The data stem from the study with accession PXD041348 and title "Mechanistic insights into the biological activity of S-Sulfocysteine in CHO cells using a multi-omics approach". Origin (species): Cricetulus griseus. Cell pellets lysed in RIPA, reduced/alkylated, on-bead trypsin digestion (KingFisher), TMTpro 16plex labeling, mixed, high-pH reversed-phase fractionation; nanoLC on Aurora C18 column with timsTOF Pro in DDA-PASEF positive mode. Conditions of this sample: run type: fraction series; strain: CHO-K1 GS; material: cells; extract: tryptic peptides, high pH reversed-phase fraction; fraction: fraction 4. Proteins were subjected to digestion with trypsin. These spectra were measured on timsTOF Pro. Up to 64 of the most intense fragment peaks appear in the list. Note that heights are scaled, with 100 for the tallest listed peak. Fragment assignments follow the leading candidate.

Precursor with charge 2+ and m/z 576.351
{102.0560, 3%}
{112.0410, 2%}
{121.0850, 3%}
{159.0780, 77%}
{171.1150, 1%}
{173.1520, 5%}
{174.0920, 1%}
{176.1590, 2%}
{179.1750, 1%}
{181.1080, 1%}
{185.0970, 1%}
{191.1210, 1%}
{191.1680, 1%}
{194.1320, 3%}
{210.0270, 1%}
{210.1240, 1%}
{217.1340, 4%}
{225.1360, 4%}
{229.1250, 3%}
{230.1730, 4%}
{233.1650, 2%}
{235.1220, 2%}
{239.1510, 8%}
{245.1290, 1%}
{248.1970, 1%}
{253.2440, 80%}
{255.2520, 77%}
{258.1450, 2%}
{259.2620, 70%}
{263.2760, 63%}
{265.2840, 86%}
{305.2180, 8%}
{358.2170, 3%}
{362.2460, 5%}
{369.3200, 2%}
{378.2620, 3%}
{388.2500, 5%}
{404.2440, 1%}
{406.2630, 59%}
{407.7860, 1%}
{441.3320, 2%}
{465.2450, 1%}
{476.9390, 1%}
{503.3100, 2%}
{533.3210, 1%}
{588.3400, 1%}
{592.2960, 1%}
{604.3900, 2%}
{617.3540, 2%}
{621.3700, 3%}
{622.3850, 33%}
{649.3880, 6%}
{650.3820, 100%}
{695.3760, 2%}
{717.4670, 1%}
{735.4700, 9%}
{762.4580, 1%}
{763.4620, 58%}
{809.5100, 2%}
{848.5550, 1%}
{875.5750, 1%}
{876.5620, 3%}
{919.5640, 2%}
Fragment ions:
- 649.3880: y6
- 406.2630: b1
- 503.3100: b2
- 650.3820: b3
- 763.4620: b4
- 876.5620: b5
- 102.0560: y1-H2O
- 159.0780: y2-H2O
- 258.1450: y3-H2O
- 378.2620: a1
- 622.3850: a3
- 735.4700: a4
- 848.5550: a5
- 217.1340: int. PF-CO
- 245.1290: int. PF
Candidate sequences:
1. [TMTpro]-TPFLLVGT (confidence 90%)
Chemical formula: C49[13C]7H91N9[15N]2O14
Share of listed intensity explained: 43%
Precursor neutral mass: 1150.687 Da
Cleavage: one end was not made by the enzyme
Order taken from the database: V6-T8